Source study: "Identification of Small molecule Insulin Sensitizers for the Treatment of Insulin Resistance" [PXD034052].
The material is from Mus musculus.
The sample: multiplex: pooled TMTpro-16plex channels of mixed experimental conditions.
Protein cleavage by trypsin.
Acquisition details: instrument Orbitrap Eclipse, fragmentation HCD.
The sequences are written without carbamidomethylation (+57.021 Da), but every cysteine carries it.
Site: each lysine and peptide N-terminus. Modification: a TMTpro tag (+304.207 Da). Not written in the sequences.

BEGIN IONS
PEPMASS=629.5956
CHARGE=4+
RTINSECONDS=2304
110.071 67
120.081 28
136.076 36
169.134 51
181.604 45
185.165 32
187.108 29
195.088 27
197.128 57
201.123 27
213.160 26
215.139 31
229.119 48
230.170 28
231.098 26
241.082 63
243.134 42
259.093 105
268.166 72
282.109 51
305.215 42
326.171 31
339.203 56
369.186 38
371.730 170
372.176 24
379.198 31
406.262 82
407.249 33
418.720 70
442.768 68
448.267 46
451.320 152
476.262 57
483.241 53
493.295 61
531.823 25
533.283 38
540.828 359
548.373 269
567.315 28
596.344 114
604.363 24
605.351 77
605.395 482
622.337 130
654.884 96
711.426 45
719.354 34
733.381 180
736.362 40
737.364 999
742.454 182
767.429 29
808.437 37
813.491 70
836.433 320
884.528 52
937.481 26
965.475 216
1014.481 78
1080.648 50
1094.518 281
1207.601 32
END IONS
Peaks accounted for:
451.320,y1 +K
548.373,y2 +P
605.395,y3 +G
742.454,y4 +H
371.730,y4++
813.491,y5 +A
407.249,y5++
884.528,y6 +A
442.768,y6++
1080.648,y8 +PV
540.828,y8++
605.351,y9++ +E
654.884,y10++ +V
711.426,y11++ +L
406.262,b1 +T
493.295,b2 +S
622.337,b3 +E
737.364,b4 +D
836.433,b5 +V
965.475,b6 +E
1094.518,b7 +E
1207.601,b8 +L
596.344,y9-H2O++
767.429,y12-NH3++
719.354,b4-H2O
808.437,a5
937.481,a6
169.134,internal PV-CO
185.165,internal LV-CO
195.088,internal HG
197.128,internal PV
201.123,internal VE-CO
213.160,internal LV
215.139,internal EL-CO
229.119,internal VE
231.098,internal EE-CO
241.082,internal EE-H2O
243.134,internal EL
259.093,internal EE
268.166,internal PVA
326.171,internal VEP
339.203,internal PVAA
372.176,internal EEL
476.262,internal PVAAH
533.283,internal PVAAHG
110.071,imm(H)
305.215,tag ion
Top hit: TSEDVEELVEPVAAHGPK (99%)
Modified residues: only the fixed ones | Chemical formula: C98[13C]14H181N23[15N]4O37 | Error: +2.8 ppm | Matched intensity: 87% | Bonds covered: 16 of 17 | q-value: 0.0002 | Precursor neutral mass: 2514.353 Da | Stretches of unproven order: P11-V12